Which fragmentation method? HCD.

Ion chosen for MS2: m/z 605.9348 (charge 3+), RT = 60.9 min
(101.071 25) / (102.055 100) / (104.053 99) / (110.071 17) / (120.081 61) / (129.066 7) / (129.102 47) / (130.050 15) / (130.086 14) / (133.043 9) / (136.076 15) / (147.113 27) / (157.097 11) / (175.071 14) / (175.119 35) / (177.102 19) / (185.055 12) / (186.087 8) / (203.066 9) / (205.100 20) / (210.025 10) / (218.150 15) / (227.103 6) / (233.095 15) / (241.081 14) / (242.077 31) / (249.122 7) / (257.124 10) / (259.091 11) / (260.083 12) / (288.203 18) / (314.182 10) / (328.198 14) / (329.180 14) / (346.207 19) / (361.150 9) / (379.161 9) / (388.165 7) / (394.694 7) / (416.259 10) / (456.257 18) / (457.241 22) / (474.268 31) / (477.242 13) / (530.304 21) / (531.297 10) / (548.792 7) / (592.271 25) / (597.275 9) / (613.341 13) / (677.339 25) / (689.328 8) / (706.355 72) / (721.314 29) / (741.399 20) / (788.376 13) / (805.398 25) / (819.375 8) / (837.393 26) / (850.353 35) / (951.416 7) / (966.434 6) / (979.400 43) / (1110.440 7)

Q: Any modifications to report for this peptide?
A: No.

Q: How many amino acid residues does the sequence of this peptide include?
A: Residues: 15.

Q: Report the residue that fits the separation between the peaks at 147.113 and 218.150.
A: The gap amounts to 71.037; the matching residue is alanine (A) at residue mass 71.037.

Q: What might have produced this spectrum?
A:
* KGQYDEEEMTMQQAK: 99%

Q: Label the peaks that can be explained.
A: {"imm(Q)": 101.071, "imm(E)": 102.055, "imm(M)": 104.053, "y1-H2O": 129.102, "y1-NH3": 130.086, "imm(Y)": 136.076, "y1": 147.113, "int(GQ)": 186.087, "int(MT-CO)": 205.100, "y2": 218.150, "int(MT)": 233.095, "int(EE-H2O)": 241.081, "int(QQ)": 257.124, "int(EE)": 259.091, "b3": 314.182, "y3-H2O": 328.198, "y3-NH3": 329.180, "y3": 346.207, "int(MQQ)": 388.165, "y4-H2O": 456.257, "y4-NH3": 457.241, "y4": 474.268, "b4": 477.242, "b5": 592.271, "y6-NH3": 689.328, "y6": 706.355, "b6": 721.314, "y7": 837.393, "b7": 850.353, "y8": 966.434, "b8": 979.400, "b9": 1110.440}